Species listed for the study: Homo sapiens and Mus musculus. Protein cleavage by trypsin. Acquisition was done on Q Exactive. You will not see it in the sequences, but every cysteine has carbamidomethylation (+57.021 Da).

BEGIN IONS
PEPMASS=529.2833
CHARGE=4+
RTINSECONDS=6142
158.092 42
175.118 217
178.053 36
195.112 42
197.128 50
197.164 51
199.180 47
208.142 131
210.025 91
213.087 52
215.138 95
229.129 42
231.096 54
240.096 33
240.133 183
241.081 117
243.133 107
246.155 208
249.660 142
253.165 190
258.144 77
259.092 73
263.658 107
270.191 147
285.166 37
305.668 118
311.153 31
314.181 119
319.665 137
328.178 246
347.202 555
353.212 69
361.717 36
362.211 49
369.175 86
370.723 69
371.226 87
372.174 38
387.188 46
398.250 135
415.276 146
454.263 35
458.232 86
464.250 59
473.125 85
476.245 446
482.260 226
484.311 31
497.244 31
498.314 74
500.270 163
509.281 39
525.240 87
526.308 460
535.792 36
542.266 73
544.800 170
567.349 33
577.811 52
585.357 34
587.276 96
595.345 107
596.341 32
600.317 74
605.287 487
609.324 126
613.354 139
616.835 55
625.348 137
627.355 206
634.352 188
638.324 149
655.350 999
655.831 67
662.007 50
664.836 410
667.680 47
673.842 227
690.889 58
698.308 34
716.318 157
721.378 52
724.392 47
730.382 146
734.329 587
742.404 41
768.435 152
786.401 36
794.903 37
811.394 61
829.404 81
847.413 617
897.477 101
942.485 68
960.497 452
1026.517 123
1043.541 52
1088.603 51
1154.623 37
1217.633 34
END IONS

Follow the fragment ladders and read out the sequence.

Precursor: m/z 529.2833; charge: 4+; neutral mass: 2113.104 Da.

Take water plus a proton (19.018) as the start and read the y series from the C-terminus:
y1 175.118: +156.100 = R
y2 246.155: +71.037 = A
y3 347.202: +101.047 = T
y4 476.245: +129.043 = E
y5 605.287: +129.042 = E
y6 734.329: +129.042 = E
y7 847.413: +113.084 = L/I
y8 960.497: +113.084 = L/I
y10 1217.633: +257.136 = tentatively A + W, or E + K, or R + T, order unknown
What is left from the last y ion to MH+: 896.48 = a gap, not read here

Beginning at a proton (1.007), read the b ions from the N-terminus:
b2 270.191: +269.184 = tentatively L/I + R, order unknown
b3 398.250: +128.059 = Q
b4 526.308: +128.058 = Q
b5 655.350: +129.042 = E
b6 768.435: +113.085 = L/I
b7 897.477: +129.042 = E
b8 1026.517: +129.040 = E
b9 1154.623: +128.106 = K

These steps get as far as <269.184>QQELEEKLLEEETAR, leaving the gaps open. Leu and Ile weigh the same, so both are written L.

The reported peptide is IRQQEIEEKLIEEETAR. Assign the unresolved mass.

269.184 = IR (calculated 269.185)
The whole peptide comes to 2113.102 Da, against 2113.104 measured.

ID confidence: 99%
Marked peaks:
* 158.092 = y1-NH3
* 175.118 = y1
* 213.087 = ET-H2O internal
* 215.138 = EI-CO internal
* 229.129 = y2-NH3
* 231.096 = ET internal
* 240.133 = EK-H2O internal
* 241.081 = EE-H2O internal
* 243.133 = EI internal
* 246.155 = y2
* 253.165 = b2-NH3
* 258.144 = EK internal
* 259.092 = EE internal
* 263.658 = b4^2+
* 270.191 = b2
* 285.166 = RQ internal
* 319.665 = b5-NH3^2+
* 328.178 = b5^2+
* 347.202 = y3
* 369.175 = EEK-H2O internal
* 371.226 = EKL internal
* 372.174 = EIE internal
* 387.188 = EEK internal
* 398.250 = b3
* 458.232 = y4-H2O
* 476.245 = y4
* 484.311 = EKLI internal
* 498.314 = a4
* 500.270 = IEEK internal
* 509.281 = b4-NH3
* 526.308 = b4
* 535.792 = y9-H2O^2+
* 542.266 = RQQE internal
* 544.800 = y9^2+
* 577.811 = b9^2+
* 587.276 = y5-H2O
* 600.317 = y10-H2O^2+
* 605.287 = y5
* 609.324 = y10^2+
* 625.348 = b10-H2O^2+
* 627.355 = a5
* 634.352 = b10^2+
* 638.324 = b5-NH3
* 655.350 = b5
* 664.836 = y11-H2O^2+
* 667.680 = y16^3+
* 673.842 = y11^2+
* 690.889 = b11^2+
* 716.318 = y6-H2O
* 721.378 = y12-H2O^2+
* 730.382 = y12^2+
* 734.329 = y6
* 768.435 = b6
* 794.903 = y13^2+
* 829.404 = y7-H2O
* 847.413 = y7
* 897.477 = b7
* 942.485 = y8-H2O
* 960.497 = y8
* 1026.517 = b8
* 1154.623 = b9
* 1217.633 = y10